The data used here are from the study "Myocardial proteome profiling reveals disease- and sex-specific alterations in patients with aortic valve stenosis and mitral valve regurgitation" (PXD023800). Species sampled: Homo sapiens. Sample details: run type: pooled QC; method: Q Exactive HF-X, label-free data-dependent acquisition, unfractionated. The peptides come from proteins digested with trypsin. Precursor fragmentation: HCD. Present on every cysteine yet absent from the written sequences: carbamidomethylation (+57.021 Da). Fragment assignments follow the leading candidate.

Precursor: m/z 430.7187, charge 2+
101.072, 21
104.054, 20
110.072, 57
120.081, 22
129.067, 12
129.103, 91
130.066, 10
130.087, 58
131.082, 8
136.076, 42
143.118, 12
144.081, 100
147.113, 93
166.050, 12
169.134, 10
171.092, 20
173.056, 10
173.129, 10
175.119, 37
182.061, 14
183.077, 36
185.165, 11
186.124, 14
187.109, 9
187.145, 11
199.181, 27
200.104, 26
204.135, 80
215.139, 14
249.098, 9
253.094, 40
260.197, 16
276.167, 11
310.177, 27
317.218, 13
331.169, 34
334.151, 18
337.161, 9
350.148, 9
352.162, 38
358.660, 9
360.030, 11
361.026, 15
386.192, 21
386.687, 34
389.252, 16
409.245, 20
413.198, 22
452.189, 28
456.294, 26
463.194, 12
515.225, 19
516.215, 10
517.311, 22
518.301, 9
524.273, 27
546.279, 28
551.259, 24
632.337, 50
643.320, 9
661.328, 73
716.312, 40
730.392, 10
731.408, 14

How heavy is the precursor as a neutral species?
Neutral mass: 859.423 Da; formula: (m/z − 1.00728) × 2.

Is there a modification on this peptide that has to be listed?
No reportable modification.

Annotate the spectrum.
147.113: y1 +K, 310.177: y2 +Y, 409.245: y3 +V, 524.273: y4 +D, 661.328: y5 +H, 331.169: y5(2+), 200.104: b2 +AQ, 337.161: b3 +H, 452.189: b4 +D, 551.259: b5 +V, 129.103: y1-H2O, 130.087: y1-NH3, 643.320: y5-H2O, 386.192: y6-H2O(2+), 386.687: y6-NH3(2+), 183.077: b2-NH3, 352.162: internal HDV, 515.225: internal HDVY, 101.072: imm(Q), 110.072: imm(H), 136.076: imm(Y)

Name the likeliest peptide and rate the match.
* AQHDVYK, probability 0.98

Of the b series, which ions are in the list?
b2, b3, b4 and b5.

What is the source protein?
Electron transfer flavoprotein subunit alpha, mitochondrial (ETFA, P13804), residues 79 to 85.